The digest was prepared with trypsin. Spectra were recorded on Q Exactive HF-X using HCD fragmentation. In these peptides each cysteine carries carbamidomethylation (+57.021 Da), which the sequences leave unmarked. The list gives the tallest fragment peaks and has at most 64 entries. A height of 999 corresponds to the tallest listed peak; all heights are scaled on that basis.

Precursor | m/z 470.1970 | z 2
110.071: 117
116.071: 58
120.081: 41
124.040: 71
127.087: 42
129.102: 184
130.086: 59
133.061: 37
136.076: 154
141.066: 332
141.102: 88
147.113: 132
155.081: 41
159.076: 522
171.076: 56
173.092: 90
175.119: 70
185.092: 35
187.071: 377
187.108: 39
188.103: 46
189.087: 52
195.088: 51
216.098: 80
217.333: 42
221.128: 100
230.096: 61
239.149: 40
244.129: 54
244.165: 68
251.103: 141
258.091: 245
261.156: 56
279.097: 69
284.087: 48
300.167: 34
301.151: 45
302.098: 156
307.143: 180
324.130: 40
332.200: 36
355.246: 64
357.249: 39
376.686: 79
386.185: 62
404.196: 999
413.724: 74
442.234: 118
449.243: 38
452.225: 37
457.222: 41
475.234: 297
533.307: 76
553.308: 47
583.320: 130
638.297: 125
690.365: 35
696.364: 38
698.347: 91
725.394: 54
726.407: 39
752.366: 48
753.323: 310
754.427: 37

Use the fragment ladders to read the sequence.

At charge 2+, a precursor m/z of 470.1970 gives a neutral mass of 938.379 Da.

y ions: C-terminus first, starting mass water plus a proton (19.018):
y1 147.113: +128.095 = K
y2 307.143: +160.030 = C(+57.02)
y3 404.196: +97.053 = P
y4 475.234: +71.038 = A
y5 638.297: +163.063 = Y
y6 753.323: +115.026 = D
From: last y ion; to: whole peptide (MH+); difference: 186.06 = a gap consistent with W, or A + D, or E + G

b ladder as read from the N-terminus, with a proton (1.007) as the base:
b? 187.071: +186.064 = a gap consistent with W, or A + D, or E + G
b? 302.098: +115.027 = D

Sequence with mass gaps: {186.064}DYAPCK.

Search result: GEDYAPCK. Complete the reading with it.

GE accounts for the 186.064 gap (calc. 186.064).
The whole peptide comes to 938.380 Da, against 938.379 measured.

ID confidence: 0.99
Identified fragments: 129.102: y1-H2O | 130.086: y1-NH3 | 136.076: imm Y | 147.113: y1 | 159.076: a2 | 187.071: b2 | 230.096: PC-CO internal | 251.103: DY-CO internal | 258.091: PC internal | 279.097: DY internal | 284.087: b3-H2O | 302.098: b3 | 307.143: y2 | 386.185: y3-H2O | 404.196: y3 | 457.222: y4-H2O | 475.234: y4 | 638.297: y5 | 753.323: y6